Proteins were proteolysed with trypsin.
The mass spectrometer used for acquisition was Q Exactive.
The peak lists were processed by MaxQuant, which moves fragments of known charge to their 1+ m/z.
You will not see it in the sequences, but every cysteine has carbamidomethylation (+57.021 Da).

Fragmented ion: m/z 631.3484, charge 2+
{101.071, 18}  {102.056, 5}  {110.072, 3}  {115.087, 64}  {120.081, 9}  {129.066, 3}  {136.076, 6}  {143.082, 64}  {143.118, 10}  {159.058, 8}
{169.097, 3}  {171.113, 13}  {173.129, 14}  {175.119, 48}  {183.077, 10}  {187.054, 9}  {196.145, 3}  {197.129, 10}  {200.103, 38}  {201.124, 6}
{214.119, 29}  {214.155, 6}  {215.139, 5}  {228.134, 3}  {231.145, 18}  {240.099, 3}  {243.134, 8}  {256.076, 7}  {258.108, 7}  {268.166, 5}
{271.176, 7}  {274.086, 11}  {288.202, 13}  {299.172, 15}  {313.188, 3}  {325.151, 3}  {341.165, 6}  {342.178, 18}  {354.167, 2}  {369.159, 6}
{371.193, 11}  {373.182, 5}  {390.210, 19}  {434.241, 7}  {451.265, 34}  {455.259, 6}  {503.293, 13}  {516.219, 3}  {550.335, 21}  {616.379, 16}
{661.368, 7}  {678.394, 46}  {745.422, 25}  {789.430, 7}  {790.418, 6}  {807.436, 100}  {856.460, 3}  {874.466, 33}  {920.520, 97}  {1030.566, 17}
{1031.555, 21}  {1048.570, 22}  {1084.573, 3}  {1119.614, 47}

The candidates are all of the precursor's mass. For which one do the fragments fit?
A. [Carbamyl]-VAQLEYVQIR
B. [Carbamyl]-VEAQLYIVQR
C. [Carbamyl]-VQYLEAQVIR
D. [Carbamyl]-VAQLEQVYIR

The peptide is [Carbamyl]-VAQLEQVYIR (D). For the b and y ions, the match counts are 11 for A, 4 for B, 4 for C and 13 for D.

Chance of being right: 0.85
What each peak is: [(175.119, "y1"), (288.202, "y2"), (451.265, "y3"), (550.335, "y4"), (678.394, "y5"), (807.436, "y6"), (920.520, "y7"), (1048.570, "y8"), (1119.614, "y9"), (143.082, "b1"), (214.119, "b2"), (342.178, "b3"), (455.259, "b4"), (271.176, "y2-NH3"), (434.241, "y3-NH3"), (661.368, "y5-NH3"), (789.430, "y6-H2O"), (1030.566, "y8-H2O"), (1031.555, "y8-NH3"), (325.151, "b3-NH3"), (115.087, "a1"), (200.103, "int AQ"), (215.139, "int LE-CO"), (228.134, "int QV"), (240.099, "int EQ-H2O"), (243.134, "int LE"), (258.108, "int EQ"), (313.188, "int AQL"), (371.193, "int QLE"), (101.071, "Q immonium"), (102.056, "E immonium"), (136.076, "Y immonium")]